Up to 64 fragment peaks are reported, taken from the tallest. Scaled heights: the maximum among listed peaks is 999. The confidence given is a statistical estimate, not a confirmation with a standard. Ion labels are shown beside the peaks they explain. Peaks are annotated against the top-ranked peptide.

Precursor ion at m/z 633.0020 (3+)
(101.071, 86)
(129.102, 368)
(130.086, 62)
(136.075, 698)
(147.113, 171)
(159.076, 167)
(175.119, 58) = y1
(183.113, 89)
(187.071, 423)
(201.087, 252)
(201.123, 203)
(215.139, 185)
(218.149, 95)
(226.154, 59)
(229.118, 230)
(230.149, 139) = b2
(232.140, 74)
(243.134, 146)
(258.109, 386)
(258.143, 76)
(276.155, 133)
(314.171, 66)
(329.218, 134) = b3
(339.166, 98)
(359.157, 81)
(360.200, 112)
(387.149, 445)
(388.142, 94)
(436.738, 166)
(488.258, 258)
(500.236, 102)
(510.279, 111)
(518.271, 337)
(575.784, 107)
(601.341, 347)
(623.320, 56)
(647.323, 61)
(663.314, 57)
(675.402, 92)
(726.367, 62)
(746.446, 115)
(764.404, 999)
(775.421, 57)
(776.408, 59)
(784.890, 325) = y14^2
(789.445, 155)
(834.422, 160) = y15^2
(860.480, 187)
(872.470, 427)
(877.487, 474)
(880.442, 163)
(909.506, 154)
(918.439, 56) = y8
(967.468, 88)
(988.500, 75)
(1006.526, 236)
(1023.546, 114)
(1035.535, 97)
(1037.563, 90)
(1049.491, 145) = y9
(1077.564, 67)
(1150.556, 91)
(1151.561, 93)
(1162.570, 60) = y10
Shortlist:
1) TKVPTAHIMTEDGDLIR [0.90]
Monoisotopic mass: 1895.9775 Da
Mass error: +3.5 ppm
Explained intensity: 9%
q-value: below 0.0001
Source protein: DNA-directed RNA polymerase subunit beta' (rpoC, A0A412Y7M5)
Position in protein: 1074-1090
Measured neutral mass: 1895.984 Da
Residues whose order the peaks leave open: T1-K2, P4-H7, T10-I16
Further peaks fit a co-eluting peptide: DAAEIYIQQGR (2+), giving b2 187.071, y2 232.140, b3 258.109, y3 360.200, b4 387.149, y4 488.258, b5 500.236, y5 601.341, y6 764.404, y7 877.487, y8 1006.526, y9 1077.564

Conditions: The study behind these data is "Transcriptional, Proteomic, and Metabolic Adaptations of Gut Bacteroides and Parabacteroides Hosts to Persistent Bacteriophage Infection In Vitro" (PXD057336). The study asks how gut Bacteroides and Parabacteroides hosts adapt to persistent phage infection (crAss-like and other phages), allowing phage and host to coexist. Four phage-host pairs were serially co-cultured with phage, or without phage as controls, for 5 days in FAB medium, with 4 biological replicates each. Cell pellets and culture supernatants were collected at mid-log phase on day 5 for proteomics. The sample was digested using trypsin. The instrument was Orbitrap Exploris 480, and the fragmentation method was HCD.